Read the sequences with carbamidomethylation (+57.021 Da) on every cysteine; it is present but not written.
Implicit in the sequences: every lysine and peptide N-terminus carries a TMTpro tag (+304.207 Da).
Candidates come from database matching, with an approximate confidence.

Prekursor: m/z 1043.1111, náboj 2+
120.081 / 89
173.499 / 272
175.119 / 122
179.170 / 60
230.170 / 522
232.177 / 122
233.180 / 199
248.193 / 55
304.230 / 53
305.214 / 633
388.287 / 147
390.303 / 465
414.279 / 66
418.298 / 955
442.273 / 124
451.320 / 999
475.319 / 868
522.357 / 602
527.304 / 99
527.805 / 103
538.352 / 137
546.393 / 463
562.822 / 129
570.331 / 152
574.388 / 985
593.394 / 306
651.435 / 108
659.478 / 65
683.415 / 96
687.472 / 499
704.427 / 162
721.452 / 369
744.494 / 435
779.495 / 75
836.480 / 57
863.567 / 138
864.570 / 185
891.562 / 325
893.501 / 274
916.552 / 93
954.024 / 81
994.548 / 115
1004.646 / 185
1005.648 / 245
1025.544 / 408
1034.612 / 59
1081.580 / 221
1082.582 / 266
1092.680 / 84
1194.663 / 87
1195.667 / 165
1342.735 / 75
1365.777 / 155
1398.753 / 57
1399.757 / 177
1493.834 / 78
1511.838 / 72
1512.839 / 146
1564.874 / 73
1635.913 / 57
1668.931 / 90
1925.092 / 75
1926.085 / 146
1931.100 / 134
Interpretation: LGVLGFLSTGDQAAK, probability 0.99
Elemental formula: C82[13C]14H159N19[15N]4O27
Calculated monoisotopic mass: 2084.2127 Da
Mass error: -2.4 ppm
Matched intensity: 66%
Bonds covered: 14 of 14
Interpreted peaks:
120.081 / 89 [imm. F]
173.499 / 272 [n/a]
175.119 / 122 [n/a]
179.170 / 60 [n/a]
230.170 / 522 [n/a]
232.177 / 122 [n/a]
233.180 / 199 [n/a]
248.193 / 55 [n/a]
304.230 / 53 [n/a]
305.214 / 633 [intact tag]
388.287 / 147 [n/a]
390.303 / 465 [a1]
414.279 / 66 [n/a]
418.298 / 955 [b1]
442.273 / 124 [n/a]
451.320 / 999 [y1]
475.319 / 868 [b2]
522.357 / 602 [y2]
527.304 / 99 [n/a]
527.805 / 103 [n/a]
538.352 / 137 [n/a]
546.393 / 463 [a3]
562.822 / 129 [n/a]
570.331 / 152 [n/a]
574.388 / 985 [b3]
593.394 / 306 [y3]
651.435 / 108 [n/a]
659.478 / 65 [a4]
683.415 / 96 [n/a]
687.472 / 499 [b4]
704.427 / 162 [y4-NH3]
721.452 / 369 [y4]
744.494 / 435 [b5]
779.495 / 75 [n/a]
836.480 / 57 [y5]
863.567 / 138 [a6]
864.570 / 185 [n/a]
891.562 / 325 [b6]
893.501 / 274 [y6]
916.552 / 93 [n/a]
954.024 / 81 [n/a]
994.548 / 115 [y7]
1004.646 / 185 [b7]
1005.648 / 245 [n/a]
1025.544 / 408 [n/a]
1034.612 / 59 [n/a]
1081.580 / 221 [y8]
1082.582 / 266 [y8 isotope]
1092.680 / 84 [n/a]
1194.663 / 87 [y9]
1195.667 / 165 [n/a]
1342.735 / 75 [n/a]
1365.777 / 155 [n/a]
1398.753 / 57 [y11]
1399.757 / 177 [n/a]
1493.834 / 78 [y12-H2O]
1511.838 / 72 [y12]
1512.839 / 146 [n/a]
1564.874 / 73 [n/a]
1635.913 / 57 [n/a]
1668.931 / 90 [n/a]
1925.092 / 75 [n/a]
1926.085 / 146 [n/a]
1931.100 / 134 [n/a]

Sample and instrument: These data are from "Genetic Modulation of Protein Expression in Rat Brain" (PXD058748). This one is from Rattus norvegicus. Sample conditions: material: whole brain. Peptides were generated by digestion with trypsin. The instrument was Orbitrap Fusion, and the fragmentation method was HCD.